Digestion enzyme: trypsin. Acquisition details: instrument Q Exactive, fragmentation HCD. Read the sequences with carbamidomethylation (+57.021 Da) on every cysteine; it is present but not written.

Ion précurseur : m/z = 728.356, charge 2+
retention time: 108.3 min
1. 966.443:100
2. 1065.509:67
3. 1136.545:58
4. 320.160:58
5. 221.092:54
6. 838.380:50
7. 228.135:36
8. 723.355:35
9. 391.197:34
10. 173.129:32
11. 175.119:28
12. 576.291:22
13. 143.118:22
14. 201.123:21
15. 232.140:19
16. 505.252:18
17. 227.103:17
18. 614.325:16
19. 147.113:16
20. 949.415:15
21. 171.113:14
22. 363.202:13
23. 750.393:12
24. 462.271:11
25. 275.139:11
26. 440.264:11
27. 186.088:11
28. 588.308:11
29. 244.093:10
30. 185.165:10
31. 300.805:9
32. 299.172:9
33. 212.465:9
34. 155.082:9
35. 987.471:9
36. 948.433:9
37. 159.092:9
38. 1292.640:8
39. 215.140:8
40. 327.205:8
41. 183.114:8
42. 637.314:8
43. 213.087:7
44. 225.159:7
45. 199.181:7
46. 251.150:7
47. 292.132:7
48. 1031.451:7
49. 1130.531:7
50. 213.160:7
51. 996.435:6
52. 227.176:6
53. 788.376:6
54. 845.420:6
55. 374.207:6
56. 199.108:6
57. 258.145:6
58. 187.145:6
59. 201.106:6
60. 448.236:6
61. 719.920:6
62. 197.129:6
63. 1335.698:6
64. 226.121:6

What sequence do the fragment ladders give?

A neutral mass of 1454.697 Da follows from the precursor at m/z 728.356 with charge 2+.

Take water plus a proton (19.018) as the start and read the y series from the C-terminus:
y1 175.119: +156.101 = R
y3 448.236: +273.117 = possibly C(+57.02) + L/I, or S + W (order not shown)
y4 505.252: +57.016 = G
y5 576.291: +71.039 = A
y6 723.355: +147.064 = F
y7 838.380: +115.025 = D
y8 966.443: +128.063 = Q
y9 1065.509: +99.066 = V
y10 1136.545: +71.036 = A
y(n) 1292.640: +156.095 = possibly R, or G + V (order not shown)
Remaining mass between the last y ion and MH+: 163.06 = Y

b series, N-terminal end first, starting from the mass of a proton (1.007):
b2 221.092: +220.085 = possibly G + Y (order not shown)
b3 320.160: +99.068 = V
b4 391.197: +71.037 = A

Joining the ladders at b 221.092 and y 1292.640: 57.02 = G

Together the steps give YGVAVQDFAG<273.117>R, with each open stretch written as its mass.

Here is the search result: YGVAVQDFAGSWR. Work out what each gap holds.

Gap 273.117 -> SW (273.111)
Total: 1454.694 Da calculated, 1454.697 Da from the precursor.

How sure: 0.99
Annotation:
y1 175.12
y3 448.24
y4 505.25
y5 576.29
y6 723.36
y7 838.38
y8 966.44
y9 1065.51
y10 1136.55
y12 1292.64
b2 221.09
b3 320.16
b4 391.20
y8-H2O 948.43
y8-NH3 949.42
a4 363.20
internal-VA-CO 143.12
internal-VA 171.11
internal-VQ 228.14
internal-QD 244.09
internal-AVQ 299.17
internal-GVAV 327.21
immonium W 159.09